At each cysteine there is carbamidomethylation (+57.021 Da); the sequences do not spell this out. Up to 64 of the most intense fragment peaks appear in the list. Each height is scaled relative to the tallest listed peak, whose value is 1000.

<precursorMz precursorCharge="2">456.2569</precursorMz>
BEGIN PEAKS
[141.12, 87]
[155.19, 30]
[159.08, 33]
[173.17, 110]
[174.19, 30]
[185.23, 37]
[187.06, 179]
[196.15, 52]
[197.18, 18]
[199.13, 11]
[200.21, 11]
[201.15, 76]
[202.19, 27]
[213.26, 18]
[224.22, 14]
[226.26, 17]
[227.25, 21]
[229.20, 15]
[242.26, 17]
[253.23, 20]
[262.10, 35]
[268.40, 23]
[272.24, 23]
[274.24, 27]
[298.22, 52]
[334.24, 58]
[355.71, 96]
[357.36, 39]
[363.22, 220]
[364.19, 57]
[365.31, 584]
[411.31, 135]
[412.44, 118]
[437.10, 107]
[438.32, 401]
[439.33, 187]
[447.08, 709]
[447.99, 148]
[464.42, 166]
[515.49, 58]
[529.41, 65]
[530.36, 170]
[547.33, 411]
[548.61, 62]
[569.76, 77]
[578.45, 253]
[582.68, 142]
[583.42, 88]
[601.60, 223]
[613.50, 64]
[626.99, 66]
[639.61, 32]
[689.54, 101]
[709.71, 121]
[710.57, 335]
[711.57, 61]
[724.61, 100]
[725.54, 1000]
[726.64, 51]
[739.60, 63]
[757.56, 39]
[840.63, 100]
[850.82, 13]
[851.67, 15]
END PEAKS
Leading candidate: ADFNVPLK(+8) 99%
Modifications: a heavy SILAC label on K8
Calculated mass: 910.5004 Da
Error: -1.2 ppm
Share of listed intensity explained: 53%
Cleavages seen: 7 of 7
Protein match: Phosphoglycerate kinase (pgk, A6QF82)
Residues: 20-27
Measured neutral mass: 910.499 Da
Fragment annotation:
725.54 → y6
447.08 → prec-H2O++
365.31 → y3
547.33 → b5
578.45 → y5
363.22 → y6++
187.06 → b2
530.36 → b5-NH3
464.42 → y4
840.63 → y7
529.41 → b5-H2O
334.24 → b3
726.64 → y6 isotope
757.56 → b7
159.08 → a2
155.19 → y1
268.40 → y2

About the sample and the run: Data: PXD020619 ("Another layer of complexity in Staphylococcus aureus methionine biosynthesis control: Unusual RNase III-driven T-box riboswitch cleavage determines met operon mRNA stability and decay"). The sample was prepared from Staphylococcus aureus subsp. aureus str. Newman. The proteins had been digested by trypsin. Expect fragment mass errors of up to 0.5 m/z.